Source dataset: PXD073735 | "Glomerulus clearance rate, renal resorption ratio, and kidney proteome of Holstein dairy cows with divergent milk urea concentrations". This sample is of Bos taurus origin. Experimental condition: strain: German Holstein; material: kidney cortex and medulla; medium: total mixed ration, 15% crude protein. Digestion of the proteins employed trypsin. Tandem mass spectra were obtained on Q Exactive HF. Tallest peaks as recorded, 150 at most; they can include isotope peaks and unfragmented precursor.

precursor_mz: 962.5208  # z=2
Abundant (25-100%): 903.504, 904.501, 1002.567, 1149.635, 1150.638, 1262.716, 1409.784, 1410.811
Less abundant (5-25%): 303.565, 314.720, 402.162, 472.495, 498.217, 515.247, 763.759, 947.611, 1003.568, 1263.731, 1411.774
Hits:
1) ASENIFLFVPNLIGYAR - 90%
Modified residues: none; Precursor error: +0.8 ppm; Bond coverage: 6 of 16; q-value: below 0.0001; From protein: CDP-diacylglycerol--inositol 3-phosphatidyltransferase (CDIPT, Q3T103); Measured neutral mass: 1923.027 Da; Residues whose order the peaks leave open: A1-N4, P10-R17
Fragment matches: b4 402.162, b5-NH3 498.217, b5 515.247, y8 903.504, y8 M+1 904.501, y9 1002.567, y9 M+1 1003.568, y10 1149.635, y10 M+1 1150.638, y11 1262.716, y12 1409.784